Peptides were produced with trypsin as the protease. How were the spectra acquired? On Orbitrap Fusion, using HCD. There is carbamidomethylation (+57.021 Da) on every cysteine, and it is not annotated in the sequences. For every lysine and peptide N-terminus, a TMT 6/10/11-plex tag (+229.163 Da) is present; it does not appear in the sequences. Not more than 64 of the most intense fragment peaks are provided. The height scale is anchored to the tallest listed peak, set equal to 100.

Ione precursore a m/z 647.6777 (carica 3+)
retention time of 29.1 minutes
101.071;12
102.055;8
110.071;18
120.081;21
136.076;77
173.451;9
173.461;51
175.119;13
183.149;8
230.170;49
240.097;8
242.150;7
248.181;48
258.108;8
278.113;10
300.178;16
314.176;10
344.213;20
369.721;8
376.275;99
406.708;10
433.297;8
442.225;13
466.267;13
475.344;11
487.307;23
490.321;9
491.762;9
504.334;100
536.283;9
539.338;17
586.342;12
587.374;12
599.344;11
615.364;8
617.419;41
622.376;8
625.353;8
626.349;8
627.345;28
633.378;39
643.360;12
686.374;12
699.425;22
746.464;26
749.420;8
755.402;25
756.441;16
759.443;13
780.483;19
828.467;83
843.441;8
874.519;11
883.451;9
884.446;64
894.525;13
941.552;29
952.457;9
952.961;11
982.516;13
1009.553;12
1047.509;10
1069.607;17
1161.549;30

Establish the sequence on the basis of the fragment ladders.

The precursor has m/z 647.6777 and charge 3+, which gives a neutral mass of 1940.011 Da.

The y ladder begins at 19.018 (water plus a proton) and is read from the C-terminus:
y1 376.275: +357.257 = K(+229.16)
y2 504.334: +128.059 = Q
y3 617.419: +113.085 = L/I
y4 780.483: +163.064 = Y
y5 894.525: +114.042 = N
Gap between the last y ion and the whole peptide (MH+): 1046.49 = a stretch that the mass alone does not identify

Starting from a proton (1.007), the b series reads from the N-terminus:
b1 344.213: +343.206 = N with the terminal +229.16
b3 627.345: +283.132 = a gap consistent with P + W
b4 755.402: +128.057 = Q
b5 884.446: +129.044 = E
b6 1047.509: +163.063 = Y
b7 1161.549: +114.040 = N

These steps get as far as N<gap 283.132>QEYNYLQK, leaving the gaps open. L stands for leucine or isoleucine, which have the same mass.

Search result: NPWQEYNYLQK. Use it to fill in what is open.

PW accounts for the 283.132 gap (calc. 283.132).
Whole peptide: calculated 1940.020 Da, measured 1940.011.

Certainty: very high
Annotation:
376.275 → y(1)
504.334 → y(2)
617.419 → y(3)
780.483 → y(4)
894.525 → y(5)
344.213 → b(1)
627.345 → b(3)
755.402 → b(4)
884.446 → b(5)
1047.509 → b(6)
1161.549 → b(7)
487.307 → y(2)-NH3
599.344 → a(3)
240.097 → int(QE-H2O)
242.150 → int(LQ)
258.108 → int(QE)
278.113 → int(YN)
101.071 → immonium Q
102.055 → immonium E
136.076 → immonium Y
230.170 → intact tag
Likely also present: QVELELQQIEQK (3+), giving b(3) 586.342, y(3) 633.378, b(4) 699.425, y(4) 746.464, b(5) 828.467, y(5) 874.519, b(6) 941.552, b(7) 1069.607